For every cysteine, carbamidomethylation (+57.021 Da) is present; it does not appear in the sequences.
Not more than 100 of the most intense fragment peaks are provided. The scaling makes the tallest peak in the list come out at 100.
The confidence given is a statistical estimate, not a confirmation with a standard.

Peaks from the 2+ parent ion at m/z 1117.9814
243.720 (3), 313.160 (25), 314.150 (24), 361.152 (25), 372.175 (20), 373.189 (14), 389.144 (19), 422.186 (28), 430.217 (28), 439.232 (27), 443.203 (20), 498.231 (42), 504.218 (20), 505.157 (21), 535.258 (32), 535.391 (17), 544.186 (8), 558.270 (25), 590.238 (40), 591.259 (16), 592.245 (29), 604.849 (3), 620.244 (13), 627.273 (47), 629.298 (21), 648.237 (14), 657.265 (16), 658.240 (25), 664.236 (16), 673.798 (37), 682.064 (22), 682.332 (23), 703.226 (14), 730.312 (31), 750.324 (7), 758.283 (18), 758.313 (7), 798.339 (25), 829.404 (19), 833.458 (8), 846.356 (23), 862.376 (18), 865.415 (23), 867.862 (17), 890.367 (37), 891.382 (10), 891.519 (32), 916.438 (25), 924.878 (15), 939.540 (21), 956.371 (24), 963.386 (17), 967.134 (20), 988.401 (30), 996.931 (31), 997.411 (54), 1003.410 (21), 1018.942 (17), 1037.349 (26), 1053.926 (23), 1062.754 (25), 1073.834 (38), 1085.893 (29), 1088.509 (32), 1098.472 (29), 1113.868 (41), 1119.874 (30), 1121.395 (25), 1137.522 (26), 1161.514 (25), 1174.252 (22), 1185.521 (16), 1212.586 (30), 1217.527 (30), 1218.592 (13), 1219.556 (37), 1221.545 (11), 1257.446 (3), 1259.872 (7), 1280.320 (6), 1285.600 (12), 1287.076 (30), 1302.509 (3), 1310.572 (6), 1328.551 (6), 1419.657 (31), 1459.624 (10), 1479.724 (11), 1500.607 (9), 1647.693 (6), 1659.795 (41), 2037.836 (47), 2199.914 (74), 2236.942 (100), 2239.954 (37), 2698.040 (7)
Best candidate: LEEMSWNQGDESFFLSCR
Confidence: 0.99
Calculated monoisotopic mass: 2233.9409 Da
Share of listed intensity explained: 17%
Cleavages seen: 11 of 17
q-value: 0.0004
Taxon: Mus musculus
Precursor neutral mass: 2233.948 Da
Residues the ladder does not order: L1-E2, M4-S5, G9-E11, S16-R18
Ions assigned: 372.175 [b3], 422.186 [y3], 535.258 [y4], 590.238 [b5], 682.332 [y5], 730.312 [y12^2+], 758.313 [b6-H2O], 829.404 [y6], 862.376 [a7], 890.367 [b7], 916.438 [y7], 988.401 [y16-NH3^2+], 996.931 [y16^2+], 1217.527 [y10], 1302.509 [b11-NH3], 1328.551 [y11-NH3], 1459.624 [y12]

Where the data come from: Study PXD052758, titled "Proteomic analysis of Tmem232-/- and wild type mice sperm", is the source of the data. Organism: Mus musculus. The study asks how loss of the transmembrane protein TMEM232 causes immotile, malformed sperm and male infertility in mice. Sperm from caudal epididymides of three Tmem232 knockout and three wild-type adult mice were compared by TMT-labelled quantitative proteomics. Sample details: material: sperm from caudal epididymis; time: 8 weeks old; multiplexed genotypes: Tmem232 knockout and wild type. enzyme=trypsin. Acquisition was done on timsTOF Pro. Multiply charged fragments may be listed at their singly charged m/z, since the data were charge-deconvoluted.